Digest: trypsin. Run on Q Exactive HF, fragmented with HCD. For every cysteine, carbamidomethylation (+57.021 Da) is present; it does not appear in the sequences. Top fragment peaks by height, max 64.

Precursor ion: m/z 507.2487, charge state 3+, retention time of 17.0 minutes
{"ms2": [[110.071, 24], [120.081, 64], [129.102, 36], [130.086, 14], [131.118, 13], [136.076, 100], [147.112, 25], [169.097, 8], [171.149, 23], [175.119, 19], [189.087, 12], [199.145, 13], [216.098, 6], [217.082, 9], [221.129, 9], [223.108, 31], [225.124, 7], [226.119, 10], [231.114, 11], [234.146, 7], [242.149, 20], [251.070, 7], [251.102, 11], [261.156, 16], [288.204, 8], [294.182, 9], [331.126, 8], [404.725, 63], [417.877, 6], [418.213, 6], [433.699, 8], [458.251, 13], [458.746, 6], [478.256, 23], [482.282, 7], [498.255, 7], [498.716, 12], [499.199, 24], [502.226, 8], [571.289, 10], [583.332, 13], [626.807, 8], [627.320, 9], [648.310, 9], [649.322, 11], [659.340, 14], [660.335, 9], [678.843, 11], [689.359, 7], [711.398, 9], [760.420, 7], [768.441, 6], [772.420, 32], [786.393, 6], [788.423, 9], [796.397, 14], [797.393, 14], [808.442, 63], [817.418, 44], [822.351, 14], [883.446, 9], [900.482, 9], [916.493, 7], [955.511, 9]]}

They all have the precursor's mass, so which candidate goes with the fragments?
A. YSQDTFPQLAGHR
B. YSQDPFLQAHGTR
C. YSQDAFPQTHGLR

Pick C, YSQDAFPQTHGLR. Matched b and y ion counts: 4 for A, 4 for B and 12 for C.

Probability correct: 99%
Interpreted peaks:
175.119,y1
288.204,y2
482.282,y4
583.332,y5
711.398,y6
808.442,y7
404.725,y7(2+)
955.511,y8
478.256,y8(2+)
571.289,y10(2+)
678.843,y12(2+)
251.102,b2
626.807,y11-NH3(2+)
223.108,a2
216.098,int(SQ)
226.119,int(PQ)
331.126,int(SQD)
110.071,imm. H
120.081,imm. F
136.076,imm. Y